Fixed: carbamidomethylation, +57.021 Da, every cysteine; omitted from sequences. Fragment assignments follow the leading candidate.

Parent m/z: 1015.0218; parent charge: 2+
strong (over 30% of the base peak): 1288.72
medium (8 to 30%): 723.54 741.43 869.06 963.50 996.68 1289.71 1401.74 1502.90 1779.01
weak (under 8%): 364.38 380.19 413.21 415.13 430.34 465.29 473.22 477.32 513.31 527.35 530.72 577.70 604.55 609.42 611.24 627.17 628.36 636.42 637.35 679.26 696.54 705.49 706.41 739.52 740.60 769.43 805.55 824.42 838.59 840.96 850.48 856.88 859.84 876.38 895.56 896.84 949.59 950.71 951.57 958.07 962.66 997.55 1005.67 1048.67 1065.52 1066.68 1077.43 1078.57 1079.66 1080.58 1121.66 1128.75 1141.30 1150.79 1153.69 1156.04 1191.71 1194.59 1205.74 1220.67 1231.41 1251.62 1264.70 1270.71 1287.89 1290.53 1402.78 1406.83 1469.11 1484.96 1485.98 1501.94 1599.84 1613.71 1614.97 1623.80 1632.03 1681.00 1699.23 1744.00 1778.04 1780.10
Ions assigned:
* 876.38 = y7
* 963.50 = y8 +S
* 1078.57 = y9 +D
* 1191.71 = y10 +I
* 1288.72 = y11 +P
* 1401.74 = y12 +L
* 1502.90 = y13 +T
* 1632.03 = y14 +E
* 1779.01 = y15 +F
* 958.07 = y16^2 +K(+8.01)
* 741.43 = b6
* 951.57 = b8 +PI
* 1066.68 = b9 +D
* 1614.97 = b14
* 1270.71 = y11-H2O
* 723.54 = b6-H2O
* 1079.66 = y9 iso1
* 1289.71 = y11 iso1
* 1402.78 = y12 iso1
* 1780.10 = y15 iso1
Peptide call: NK(+8.01)FETLPIDSANYIETR(+10.01)
Match probability: 99%
Modified residues: a heavy SILAC label on K2 and a heavy SILAC label on R17
Elemental formula: C77[13C]12H139N17[15N]6O30
Calculated mass: 2028.0283 Da
Precursor error: +0.4 ppm
Intensity explained: 58%
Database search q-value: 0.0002
Residues whose order the peaks leave open: A11-I14, E15-R17

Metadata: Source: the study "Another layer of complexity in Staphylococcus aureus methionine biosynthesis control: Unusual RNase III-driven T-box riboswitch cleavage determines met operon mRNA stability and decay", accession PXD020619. Sample source (organism): Staphylococcus aureus subsp. aureus str. Newman. The protease here was trypsin. Fragment m/z values are accurate only to about 0.5.